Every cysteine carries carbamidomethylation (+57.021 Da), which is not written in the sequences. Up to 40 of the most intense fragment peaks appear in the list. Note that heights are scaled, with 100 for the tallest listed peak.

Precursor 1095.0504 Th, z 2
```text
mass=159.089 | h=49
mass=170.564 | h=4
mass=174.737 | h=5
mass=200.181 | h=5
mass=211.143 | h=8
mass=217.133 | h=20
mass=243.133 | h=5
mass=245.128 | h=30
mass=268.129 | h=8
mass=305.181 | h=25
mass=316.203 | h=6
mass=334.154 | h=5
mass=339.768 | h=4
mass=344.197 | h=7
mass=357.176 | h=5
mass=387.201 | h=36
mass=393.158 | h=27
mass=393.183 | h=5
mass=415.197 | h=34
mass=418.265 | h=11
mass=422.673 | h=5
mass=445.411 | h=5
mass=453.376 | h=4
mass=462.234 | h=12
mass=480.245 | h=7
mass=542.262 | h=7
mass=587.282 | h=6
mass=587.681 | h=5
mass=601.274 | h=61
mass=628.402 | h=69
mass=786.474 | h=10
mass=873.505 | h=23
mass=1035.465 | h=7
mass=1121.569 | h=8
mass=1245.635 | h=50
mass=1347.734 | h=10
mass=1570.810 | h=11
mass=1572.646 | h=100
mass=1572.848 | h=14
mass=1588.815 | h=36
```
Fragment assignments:
m/z 305.181: y3 +TGK
m/z 418.265: y4 +L
m/z 628.402: y6 +PL
m/z 786.474: y8 +GT
m/z 873.505: y9 +S
m/z 1245.635: y12 +NEE
m/z 1588.815: y15 +PFV
m/z 268.129: b3 +LN(-17.03)G
m/z 415.197: b4 +F
m/z 601.274: b5 +W
m/z 1570.810: y15-H2O
m/z 387.201: a4
m/z 211.143: PL internal
m/z 217.133: PF-CO internal
m/z 245.128: PF internal
m/z 334.154: FW internal
m/z 344.197: PFV internal
m/z 587.282: PFVNE internal
m/z 159.089: imm. W
Sequence: LN(-17.03)GFWPFVNEESGTPLLTGK
Confidence: possible, 40%
Runners-up: other (possible, 60%)
Observed mass: 2188.086 Da

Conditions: The sample was obtained from Schistosoma mansoni. Recorded for this sample: material: esophageal fragment of adult worm; time: adult, 45 days after mouse infection. Proteolysis was carried out with trypsin. These spectra were measured on Q Exactive HF.